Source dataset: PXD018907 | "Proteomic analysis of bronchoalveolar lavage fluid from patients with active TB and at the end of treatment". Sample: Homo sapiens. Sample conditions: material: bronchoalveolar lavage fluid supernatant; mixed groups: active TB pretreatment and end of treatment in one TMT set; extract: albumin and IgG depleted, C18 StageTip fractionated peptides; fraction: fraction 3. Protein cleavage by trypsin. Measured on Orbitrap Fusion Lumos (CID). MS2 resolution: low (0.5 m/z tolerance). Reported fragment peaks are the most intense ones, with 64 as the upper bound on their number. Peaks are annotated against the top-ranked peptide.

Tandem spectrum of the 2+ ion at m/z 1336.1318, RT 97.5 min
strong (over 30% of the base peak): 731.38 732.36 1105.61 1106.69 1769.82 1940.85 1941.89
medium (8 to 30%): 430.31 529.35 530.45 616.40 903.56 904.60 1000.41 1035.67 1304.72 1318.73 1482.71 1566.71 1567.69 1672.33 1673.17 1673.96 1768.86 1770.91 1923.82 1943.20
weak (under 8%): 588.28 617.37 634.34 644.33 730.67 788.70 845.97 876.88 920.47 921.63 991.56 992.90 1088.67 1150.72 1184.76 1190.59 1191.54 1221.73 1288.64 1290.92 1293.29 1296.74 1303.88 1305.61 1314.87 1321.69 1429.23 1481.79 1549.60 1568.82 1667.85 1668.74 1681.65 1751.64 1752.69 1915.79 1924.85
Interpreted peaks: y4 = 529.35, y5 +D = 644.33, y7 +YI = 920.47, y8 +A = 991.56, y9 +N = 1105.61, y11 +TD = 1321.69, y12 +C(cam) = 1481.79, y14 +GE = 1667.85, y15 +T = 1768.86, y17 +GD = 1940.85, b2 +(tmt)-SL = 430.31, b3 +W = 616.40, b4 +N(deam) = 731.38, b9 = 1190.59, b12 +C(cam)TD = 1566.71, b14 +NA = 1751.64, y9-17 = 1088.67, y11-17 = 1304.72, y17-17 = 1923.82, b12-17 = 1549.60, a3 = 588.28, b6 or y7-17 = 903.56, y4 13C = 530.45, b3 13C = 617.37, b4 13C = 732.36, b9 13C = 1191.54, y11-17 13C = 1305.61, y12 13C = 1482.71, b12 13C = 1567.69, b14 13C = 1752.69, y17-17 13C = 1924.85
Suggested sequence: (tmt)-SLWN(deam)GDTGEC(cam)TDNAYIDIQLR (0.99)
Chemical formula: C111[13C]4H176N29[15N]O41S
Calculated mass: 2670.2435 Da
Intensity explained: 56%
Bond coverage: 12 of 20
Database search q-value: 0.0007
Protein's organism: Homo sapiens
Measured neutral mass: 2670.249 Da
Residues the ladder does not order: S1-L2, G5-D6, G8-E9, T11-D12, Y15-I16, I18-R21